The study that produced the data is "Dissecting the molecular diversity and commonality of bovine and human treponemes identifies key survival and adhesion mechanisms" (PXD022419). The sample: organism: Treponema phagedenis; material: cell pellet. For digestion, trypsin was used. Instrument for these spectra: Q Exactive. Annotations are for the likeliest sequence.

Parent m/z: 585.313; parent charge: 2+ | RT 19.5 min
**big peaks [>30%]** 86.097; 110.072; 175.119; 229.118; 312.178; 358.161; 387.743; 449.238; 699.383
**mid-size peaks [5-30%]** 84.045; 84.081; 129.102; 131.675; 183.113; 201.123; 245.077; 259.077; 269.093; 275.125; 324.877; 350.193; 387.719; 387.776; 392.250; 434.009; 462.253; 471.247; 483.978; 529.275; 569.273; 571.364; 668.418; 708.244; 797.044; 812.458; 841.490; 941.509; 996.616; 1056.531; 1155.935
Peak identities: 175.12 (y1+); 312.18 (y2+); 449.24 (y3+); 699.38 (y5+); 350.19 (y5++); 812.46 (y6+); 941.51 (y7+); 1056.53 (y8+); 229.12 (b2+); 358.16 (b3+); 471.25 (b4+); 569.27 (y4-NH3+); 462.25 (y7-H2O++); 201.12 (a2+); 245.08 (int DE); 275.13 (int HH); 84.05 (imm. E-H2O); 86.10 (imm. L/I); 110.07 (imm. H)
Candidates, best first: {"IDEILHHHR": 0.99}
Modifications: none | Calculated mass: 1168.6101 Da | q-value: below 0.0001 | Protein: MBL fold metallo-hydrolase (FUT82_04235, A0A0B7GTR1) | Location: 243-251